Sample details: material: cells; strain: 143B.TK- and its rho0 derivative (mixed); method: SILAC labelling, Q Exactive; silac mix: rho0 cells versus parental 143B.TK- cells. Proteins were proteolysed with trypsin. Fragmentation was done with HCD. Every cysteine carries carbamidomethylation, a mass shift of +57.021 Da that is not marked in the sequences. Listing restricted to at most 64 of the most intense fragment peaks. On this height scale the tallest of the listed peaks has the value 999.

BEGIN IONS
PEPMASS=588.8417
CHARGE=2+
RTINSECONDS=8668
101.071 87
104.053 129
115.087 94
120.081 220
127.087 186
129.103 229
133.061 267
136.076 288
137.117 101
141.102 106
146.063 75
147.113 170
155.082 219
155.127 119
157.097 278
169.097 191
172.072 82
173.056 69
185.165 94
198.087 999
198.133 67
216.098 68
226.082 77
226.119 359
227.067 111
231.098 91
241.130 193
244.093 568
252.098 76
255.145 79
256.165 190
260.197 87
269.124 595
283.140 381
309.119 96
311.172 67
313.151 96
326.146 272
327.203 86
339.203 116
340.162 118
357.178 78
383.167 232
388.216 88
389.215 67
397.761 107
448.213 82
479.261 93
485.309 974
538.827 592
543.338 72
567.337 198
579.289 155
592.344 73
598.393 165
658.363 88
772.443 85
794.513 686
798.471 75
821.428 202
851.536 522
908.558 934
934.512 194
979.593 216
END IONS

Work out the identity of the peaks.
147.113: y1
260.197: y2
485.309: y4
598.393: y5
794.513: y7
397.761: y7^2
851.536: y8
908.558: y9
979.593: y10
538.827: y11^2
198.087: b2
269.124: b3
326.146: b4
383.167: b5
579.289: b7
129.103: y1-H2O
241.130: a3
127.087: internal GP-CO
141.102: internal PA-CO
155.082: internal GP
169.097: internal PA
226.119: internal PQ
283.140: internal PAGG
311.172: internal GGPV
339.203: internal LPQ
479.261: internal PAGGPV
101.071: imm(Q)

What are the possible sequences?
(+43.01)-GPAGGPVLPQLK
How sure: 99%

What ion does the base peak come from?
At m/z 198.087 the ion is b2, which denotes the first 2 residues (GP), charge 1+.

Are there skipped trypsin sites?
No.

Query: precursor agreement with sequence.
Calculated m/z: 588.8404; error: +2.2 ppm.

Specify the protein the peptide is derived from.
Ras and Rab interactor 1 (RIN1, Q13671), residues 196 to 207.